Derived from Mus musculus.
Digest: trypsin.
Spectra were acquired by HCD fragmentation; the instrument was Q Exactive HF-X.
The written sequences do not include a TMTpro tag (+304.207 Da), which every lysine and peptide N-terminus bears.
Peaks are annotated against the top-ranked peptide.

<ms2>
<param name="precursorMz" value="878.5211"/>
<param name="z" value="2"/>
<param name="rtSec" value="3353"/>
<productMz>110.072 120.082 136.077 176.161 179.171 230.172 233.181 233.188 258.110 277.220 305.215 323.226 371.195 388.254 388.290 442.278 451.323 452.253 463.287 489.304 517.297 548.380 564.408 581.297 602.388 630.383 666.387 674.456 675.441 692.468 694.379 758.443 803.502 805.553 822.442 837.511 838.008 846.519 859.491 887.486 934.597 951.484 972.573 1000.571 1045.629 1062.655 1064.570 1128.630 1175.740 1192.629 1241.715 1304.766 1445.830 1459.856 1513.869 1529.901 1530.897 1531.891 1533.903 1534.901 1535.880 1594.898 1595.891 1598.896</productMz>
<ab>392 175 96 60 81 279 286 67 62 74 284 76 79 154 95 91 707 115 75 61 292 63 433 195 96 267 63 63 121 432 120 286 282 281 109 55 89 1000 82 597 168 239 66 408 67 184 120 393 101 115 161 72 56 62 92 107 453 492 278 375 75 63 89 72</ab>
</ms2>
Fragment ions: y1 451.323, y2 564.408, y3 692.468, y4 805.553, y5 934.597, y6 1062.655, y7 1175.740, b1 452.253, b2 581.297, b3 694.379, b4 822.442, b5 951.484, b6 1064.570, b7 1192.629, y3-H2O 674.456, y3-NH3 675.441, y6-NH3 1045.629, b2-CH4SO 517.297, b3-CH4SO 630.383, b4-CH4SO 758.443, b5-CH4SO 887.486, b6-CH4SO 1000.571, b7-CH4SO 1128.630, b8-CH4SO 1241.715, a3 666.387, precursor-CH4SO++ 846.519, ELQ internal 371.195, tag ion 305.215
Possible identities:
1. M(ox)ELQEIQLK (prob. 50%)
2. M(ox)EIQEIQLK (prob. 50%)
The I/L forms fit the peaks equally well.